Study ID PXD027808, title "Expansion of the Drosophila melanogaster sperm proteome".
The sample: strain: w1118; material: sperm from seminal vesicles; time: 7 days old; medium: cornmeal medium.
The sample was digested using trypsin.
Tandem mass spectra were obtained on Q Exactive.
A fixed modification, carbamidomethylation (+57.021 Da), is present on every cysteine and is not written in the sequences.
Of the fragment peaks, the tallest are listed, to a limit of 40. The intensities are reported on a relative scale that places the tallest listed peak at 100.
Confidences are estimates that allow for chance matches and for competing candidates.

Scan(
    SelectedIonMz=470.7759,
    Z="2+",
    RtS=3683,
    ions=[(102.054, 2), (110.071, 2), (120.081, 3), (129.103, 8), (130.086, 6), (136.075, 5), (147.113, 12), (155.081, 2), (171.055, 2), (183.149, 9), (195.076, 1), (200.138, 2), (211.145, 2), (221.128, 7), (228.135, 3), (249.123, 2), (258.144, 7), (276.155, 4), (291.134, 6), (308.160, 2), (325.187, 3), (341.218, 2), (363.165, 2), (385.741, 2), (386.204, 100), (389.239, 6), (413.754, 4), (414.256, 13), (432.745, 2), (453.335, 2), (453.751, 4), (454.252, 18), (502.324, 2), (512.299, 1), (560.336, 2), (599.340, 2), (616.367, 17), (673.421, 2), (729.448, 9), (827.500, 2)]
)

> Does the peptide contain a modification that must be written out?
No modifications to list.

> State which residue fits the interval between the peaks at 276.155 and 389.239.
gap=113.084; residue=leucine or isoleucine (L/I); residue mass=113.084

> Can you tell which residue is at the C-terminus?
That is lysine (K).

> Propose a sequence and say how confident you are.
NPLNILEK
Confidence: 99%

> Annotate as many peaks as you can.
616.37 = y5 | 147.11 = y1 | 729.45 = y6 | 129.10 = y1-H2O | 258.14 = y2-H2O | 389.24 = y3 | 130.09 = y1-NH3 | 276.16 = y2 | 413.75 = y7 2+ | 325.19 = b3 | 502.32 = y4 | 341.22 = int(LNI) | 599.34 = y5-NH3 | 102.05 = imm E | 308.16 = b3-NH3 | 195.08 = b2-NH3

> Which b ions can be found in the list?
b3.